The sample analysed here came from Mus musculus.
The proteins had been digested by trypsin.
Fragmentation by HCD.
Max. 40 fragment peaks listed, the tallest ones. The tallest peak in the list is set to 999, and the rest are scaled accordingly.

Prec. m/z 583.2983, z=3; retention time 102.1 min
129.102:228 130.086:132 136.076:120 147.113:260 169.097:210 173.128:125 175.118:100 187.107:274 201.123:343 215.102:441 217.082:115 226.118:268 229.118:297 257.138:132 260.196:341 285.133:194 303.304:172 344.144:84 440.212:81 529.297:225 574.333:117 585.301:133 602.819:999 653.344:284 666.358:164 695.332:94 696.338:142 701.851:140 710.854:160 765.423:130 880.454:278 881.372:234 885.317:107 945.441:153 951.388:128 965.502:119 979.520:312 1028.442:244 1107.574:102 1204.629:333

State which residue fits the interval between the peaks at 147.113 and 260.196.
The separation is 113.083, consistent with leucine or isoleucine (L/I) at residue mass 113.084.

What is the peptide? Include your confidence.
VDIDTPQVDVHGPDLK [0.99]

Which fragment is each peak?
y11++ at 602.819, b2 at 215.102, internal DI-CO at 201.123, y2 at 260.196, y11 at 1204.629, y9 at 979.520, internal DI at 229.118, y12++ at 653.344, y8 at 880.454, a2 at 187.107, internal PQ at 226.118, y1 at 147.113, y1-H2O at 129.102, y5 at 529.297, y6 at 666.358, y13++ at 710.854, y13-H2O++ at 701.851, y1-NH3 at 130.086, y7 at 765.423, internal DT at 217.082, y10 at 1107.574, internal DID at 344.144, internal PQVD at 440.212

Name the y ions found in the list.
y1, y2, y5, y6, y7, y8, y9, y10, y11, y12 and y13.